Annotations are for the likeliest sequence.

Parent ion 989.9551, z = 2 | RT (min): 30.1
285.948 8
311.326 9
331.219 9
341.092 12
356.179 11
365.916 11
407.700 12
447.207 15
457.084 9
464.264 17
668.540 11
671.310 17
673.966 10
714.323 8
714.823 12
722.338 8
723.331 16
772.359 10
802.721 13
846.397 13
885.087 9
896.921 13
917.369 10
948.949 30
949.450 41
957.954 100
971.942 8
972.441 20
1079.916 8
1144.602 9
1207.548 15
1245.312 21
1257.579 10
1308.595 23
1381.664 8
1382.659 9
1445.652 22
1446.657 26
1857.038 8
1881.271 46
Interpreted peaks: y6 = 722.338 | y10 = 1207.548 | y11 = 1308.595 | y12 = 1445.652 | y12²⁺ = 723.331 | y14²⁺ = 846.397 | y15²⁺ = 896.921 | b6 = 671.310 | b7 = 772.359 | b11 = 1257.579 | y12-H2O²⁺ = 714.323 | y12-NH3²⁺ = 714.823 | p-CH4SO²⁺ = 957.954 | y12 M+1 = 1446.657
Best hit: GETFVHTNELQ[+0.9840]M[+15.9949]EEAVK (leaning) or GETFVHTN[+0.9840]ELQM[+15.9949]EEAVK (doubtful)
Same sequence; the site is what is uncertain.
Neutral mass: 1977.896 Da

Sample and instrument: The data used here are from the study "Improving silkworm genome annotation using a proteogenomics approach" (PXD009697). Sample species: Bombyx mori. The proteins were cleaved with trypsin. The instrument was LTQ Orbitrap.